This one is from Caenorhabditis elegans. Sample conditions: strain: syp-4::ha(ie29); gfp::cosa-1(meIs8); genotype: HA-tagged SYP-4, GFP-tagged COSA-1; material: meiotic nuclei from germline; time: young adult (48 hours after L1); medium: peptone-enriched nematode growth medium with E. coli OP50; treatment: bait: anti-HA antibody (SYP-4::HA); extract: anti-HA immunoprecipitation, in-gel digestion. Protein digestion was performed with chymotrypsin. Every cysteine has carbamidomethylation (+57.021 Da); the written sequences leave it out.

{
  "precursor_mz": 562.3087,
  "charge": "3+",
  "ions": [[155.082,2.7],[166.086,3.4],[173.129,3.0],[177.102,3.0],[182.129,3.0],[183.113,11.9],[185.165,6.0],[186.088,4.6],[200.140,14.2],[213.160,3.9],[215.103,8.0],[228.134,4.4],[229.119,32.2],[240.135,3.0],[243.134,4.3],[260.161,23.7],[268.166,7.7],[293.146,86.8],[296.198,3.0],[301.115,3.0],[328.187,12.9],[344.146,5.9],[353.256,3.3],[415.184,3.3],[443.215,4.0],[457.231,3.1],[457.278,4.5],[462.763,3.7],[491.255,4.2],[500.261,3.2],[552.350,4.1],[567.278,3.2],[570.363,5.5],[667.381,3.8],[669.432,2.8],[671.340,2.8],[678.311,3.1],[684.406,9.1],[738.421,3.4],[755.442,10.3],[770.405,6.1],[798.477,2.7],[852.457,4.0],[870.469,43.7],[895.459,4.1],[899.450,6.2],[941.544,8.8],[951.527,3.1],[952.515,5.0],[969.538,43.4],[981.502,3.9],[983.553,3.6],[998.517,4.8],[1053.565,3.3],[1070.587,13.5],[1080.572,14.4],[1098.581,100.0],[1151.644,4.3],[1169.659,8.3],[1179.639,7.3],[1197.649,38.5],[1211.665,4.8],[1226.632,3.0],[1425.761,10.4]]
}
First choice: AKEKLNADVEVIDLQ
Est. probability: 99%
Protein: 2-oxoisovalerate dehydrogenase subunit beta, mitochondrial (bckd-1b, Q93619)
Cleavage: one end was not made by the enzyme
Order taken from the database: A1-K2, E3-K4, I12-D13, L14-Q15
Assignments: b(2)-H2O 182.129; b(2)-NH3 183.113; internal VI-CO 185.165; internal NA 186.088; b(2) 200.140; internal VI 213.160; internal DV 215.103; internal LN 228.134; internal VE 229.119; y(2)-NH3 243.134; y(2) 260.161; internal NAD 301.115; internal VEV 328.187; internal DVE 344.146; internal ADVE 415.184; internal DVEV 443.215; internal EVID 457.231; b(4) 457.278; b(5)-H2O 552.350; b(5) 570.363; b(6)-NH3 667.381; b(6) 684.406; b(7)-NH3 738.421; b(7) 755.442; b(8)-H2O 852.457; b(8) 870.469; a(9) 941.544; b(9)-H2O 951.527; b(9)-NH3 952.515; b(9) 969.538; a(10) 1070.587; b(10)-H2O 1080.572; b(10) 1098.581; a(11) 1169.659; b(11)-H2O 1179.639; b(11) 1197.649; b(13) 1425.761